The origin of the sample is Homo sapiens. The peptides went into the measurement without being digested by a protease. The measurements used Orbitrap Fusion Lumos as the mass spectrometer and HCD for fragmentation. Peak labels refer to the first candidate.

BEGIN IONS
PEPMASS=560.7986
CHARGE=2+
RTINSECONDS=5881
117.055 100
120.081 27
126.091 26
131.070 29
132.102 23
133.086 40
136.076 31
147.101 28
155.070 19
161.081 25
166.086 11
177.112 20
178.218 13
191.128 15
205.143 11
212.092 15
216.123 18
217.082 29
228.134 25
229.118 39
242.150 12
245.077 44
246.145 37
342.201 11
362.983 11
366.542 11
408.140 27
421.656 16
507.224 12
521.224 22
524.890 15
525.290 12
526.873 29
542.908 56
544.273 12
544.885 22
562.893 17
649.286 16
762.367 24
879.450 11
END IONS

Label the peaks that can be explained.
[(132.102, "y(1) +L"), (246.145, "y(2) +N"), (245.077, "b(2) +DE"), (408.140, "b(3) +Y"), (521.224, "b(4) +L"), (649.286, "b(5) +Q"), (762.367, "b(6) +L"), (228.134, "y(2)-H2O"), (229.118, "y(2)-NH3"), (342.201, "y(3)-NH3"), (217.082, "a(2)"), (136.076, "Imm-Y")]

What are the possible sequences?
DEYLQLLNL
Estimated probability: 99%

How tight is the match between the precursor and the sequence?
The theoretical value, m/z 560.7979, yields a relative error of +1.3 ppm.

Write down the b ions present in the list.
b2, b3, b4, b5 and b6.